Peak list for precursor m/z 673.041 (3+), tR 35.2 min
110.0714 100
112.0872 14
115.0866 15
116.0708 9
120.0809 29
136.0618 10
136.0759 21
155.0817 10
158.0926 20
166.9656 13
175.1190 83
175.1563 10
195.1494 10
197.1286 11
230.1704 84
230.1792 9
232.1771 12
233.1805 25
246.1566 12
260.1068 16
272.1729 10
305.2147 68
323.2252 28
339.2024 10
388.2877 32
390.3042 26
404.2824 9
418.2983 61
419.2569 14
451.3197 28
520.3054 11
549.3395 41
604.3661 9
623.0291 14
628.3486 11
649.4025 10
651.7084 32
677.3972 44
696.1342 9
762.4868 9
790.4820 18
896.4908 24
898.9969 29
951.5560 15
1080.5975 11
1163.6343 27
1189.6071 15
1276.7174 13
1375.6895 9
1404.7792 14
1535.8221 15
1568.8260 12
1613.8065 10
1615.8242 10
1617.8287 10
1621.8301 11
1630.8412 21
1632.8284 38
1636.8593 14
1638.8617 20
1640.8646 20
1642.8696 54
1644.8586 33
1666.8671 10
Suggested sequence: [TMTpro]-LMQLM[Oxidation]ESEQK[TMTpro]R
ID confidence: high
Explained intensity: 36%
Cleavages seen: 7 of 10
Taxon: Homo sapiens
Neutral mass: 2016.101 Da
Fragment matches:
y_1 175.1190
y_5 951.5560
y_6 1080.5975
b_1 418.2983
b_2 549.3395
b_3 677.3972
b_4 790.4820
y_1-NH3 158.0926
y_7-CH4SO 1163.6343
y_8-CH4SO 1276.7174
y_9-CH4SO 1404.7792
y_10-CH4SO 1535.8221
a_1 390.3042
a_3 649.4025
a_4 762.4868
precursor-CH4SO^3+ 651.7084
immonium R-NH3 112.0872
whole tag 305.2147

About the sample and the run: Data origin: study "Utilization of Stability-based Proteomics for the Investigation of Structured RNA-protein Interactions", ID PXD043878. In terms of species, the sample is from Homo sapiens. Experimental condition: strain: LNCaP; material: nuclear lysate. enzyme=trypsin. Tandem mass spectra were obtained on Orbitrap Exploris 480 by means of HCD fragmentation.